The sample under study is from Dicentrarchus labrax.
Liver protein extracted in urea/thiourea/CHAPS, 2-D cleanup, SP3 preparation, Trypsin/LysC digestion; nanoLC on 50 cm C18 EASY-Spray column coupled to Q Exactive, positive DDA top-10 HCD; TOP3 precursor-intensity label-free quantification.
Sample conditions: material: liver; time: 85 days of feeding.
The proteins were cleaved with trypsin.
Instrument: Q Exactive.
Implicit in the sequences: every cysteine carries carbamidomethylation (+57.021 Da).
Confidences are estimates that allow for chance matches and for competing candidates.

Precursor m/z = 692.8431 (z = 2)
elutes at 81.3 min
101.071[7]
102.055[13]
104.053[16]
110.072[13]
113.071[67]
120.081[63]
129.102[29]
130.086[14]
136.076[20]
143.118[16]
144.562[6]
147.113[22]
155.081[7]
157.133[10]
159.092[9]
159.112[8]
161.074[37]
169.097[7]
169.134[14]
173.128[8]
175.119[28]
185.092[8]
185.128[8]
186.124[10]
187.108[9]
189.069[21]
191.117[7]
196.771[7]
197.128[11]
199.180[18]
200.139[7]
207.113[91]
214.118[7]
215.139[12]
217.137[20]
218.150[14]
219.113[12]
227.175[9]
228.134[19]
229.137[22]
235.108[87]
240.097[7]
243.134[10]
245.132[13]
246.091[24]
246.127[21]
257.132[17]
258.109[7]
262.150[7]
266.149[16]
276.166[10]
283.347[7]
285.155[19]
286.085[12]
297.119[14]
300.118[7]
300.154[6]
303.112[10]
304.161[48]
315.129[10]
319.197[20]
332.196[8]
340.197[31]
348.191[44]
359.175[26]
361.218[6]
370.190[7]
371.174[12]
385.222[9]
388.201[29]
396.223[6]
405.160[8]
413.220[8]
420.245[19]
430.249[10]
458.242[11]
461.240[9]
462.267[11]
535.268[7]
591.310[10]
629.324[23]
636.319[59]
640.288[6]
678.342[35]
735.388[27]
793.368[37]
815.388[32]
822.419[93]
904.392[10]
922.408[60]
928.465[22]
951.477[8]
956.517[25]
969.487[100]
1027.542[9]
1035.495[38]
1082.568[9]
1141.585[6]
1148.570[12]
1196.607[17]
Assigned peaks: 147.113 y1 +K, 218.150 y2 +A, 319.197 y3 +T, 420.245 y4 +T, 636.319 y6 +SE, 735.388 y7 +V, 822.419 y8 +S, 969.487 y9 +F, 1082.568 y10 +L, 1196.607 y12 +GG, 189.069 b2 +GM, 246.091 b3 +G, 303.112 b4 +G, 129.102 y1-H2O, 130.086 y1-NH3, 200.139 y2-H2O, 951.477 y9-H2O, 161.074 a2, 228.134 int(GGL), 348.191 int(LFS), 359.175 int(MGGL), 102.055 immonium E, 104.053 immonium M, 120.081 immonium F
Potential peptides: {"GMGGLFSVSETTAK": "99%"}
Chemical formula: C59H97N15O21S | Matched intensity: 36% | Cleavages seen: 11 of 13 | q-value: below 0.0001 | Protein match: AAA+ ATPase domain-containing protein (afg3l2, A0A8P4KQC7) | Order not shown by the fragments: G1-M2, S9-E10